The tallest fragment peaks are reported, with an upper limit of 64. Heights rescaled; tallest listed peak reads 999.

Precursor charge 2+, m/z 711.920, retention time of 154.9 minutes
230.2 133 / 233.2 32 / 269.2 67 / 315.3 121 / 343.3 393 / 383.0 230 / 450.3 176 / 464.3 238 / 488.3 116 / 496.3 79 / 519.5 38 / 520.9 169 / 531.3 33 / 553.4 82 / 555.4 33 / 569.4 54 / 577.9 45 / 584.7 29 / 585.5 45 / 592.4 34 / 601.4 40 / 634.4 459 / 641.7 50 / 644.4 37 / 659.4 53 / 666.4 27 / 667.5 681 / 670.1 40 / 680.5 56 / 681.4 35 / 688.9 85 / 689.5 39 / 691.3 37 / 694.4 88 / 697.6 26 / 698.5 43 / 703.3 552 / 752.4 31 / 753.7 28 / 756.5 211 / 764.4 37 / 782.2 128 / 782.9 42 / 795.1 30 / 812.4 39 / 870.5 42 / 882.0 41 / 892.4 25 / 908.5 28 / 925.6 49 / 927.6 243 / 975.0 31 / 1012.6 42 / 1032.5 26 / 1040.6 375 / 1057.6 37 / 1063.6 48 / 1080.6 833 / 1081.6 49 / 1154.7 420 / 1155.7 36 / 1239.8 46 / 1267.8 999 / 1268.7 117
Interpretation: [+229.1629]-IPLNPYLNLH (very strong, 99%)
Modified residues: a TMT 6/10/11-plex tag on the N-terminus | Formula: C65[13C]4H108N15[15N]O16 | Monoisotopic mass: 1421.8234 Da | Protein: Isoform 2 of Ribonucleoprotein PTB-binding 1 (RAVER1, Q8IY67-2) | Species: Homo sapiens | Measured neutral mass: 1421.825 Da | Residues the ladder does not order: P2-L3
Ions assigned: 1267.8 b9 | 1080.6 y9 | 667.5 b4 | 703.3 p-H2O 2+ | 1154.7 b8 | 343.3 b1 | 1040.6 b7 | 927.6 b6 | 756.5 y6 | 315.3 a1 | 1268.7 b9 13C | 553.4 b3 | 496.3 y4 | 269.2 y2 | 659.4 y5 | 1081.6 y9 13C | 1063.6 y9-NH3 | 1239.8 a9 | 870.5 y7 | 1012.6 a7 | 764.4 b5 | 1155.7 b8 13C

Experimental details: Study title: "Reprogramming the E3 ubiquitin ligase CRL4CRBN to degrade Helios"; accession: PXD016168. The material is from Homo sapiens. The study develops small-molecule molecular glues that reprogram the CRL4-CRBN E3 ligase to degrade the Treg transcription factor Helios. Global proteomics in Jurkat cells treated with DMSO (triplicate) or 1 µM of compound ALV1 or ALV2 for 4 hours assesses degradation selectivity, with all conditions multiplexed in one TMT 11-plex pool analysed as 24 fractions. Experimental condition: run type: fraction series; strain: Jurkat; material: cells; health: T-cell acute lymphoblastic leukemia cell line; time: 4 hours; tmt channels: vehicle (DMSO) x3, ALV1 1 µM, ALV2 1 µM; fraction: 9. The protein sample was treated with trypsin for digestion. Acquired on Orbitrap Fusion Lumos with CID. Fragments were measured at unit resolution, so match them within 0.5 m/z.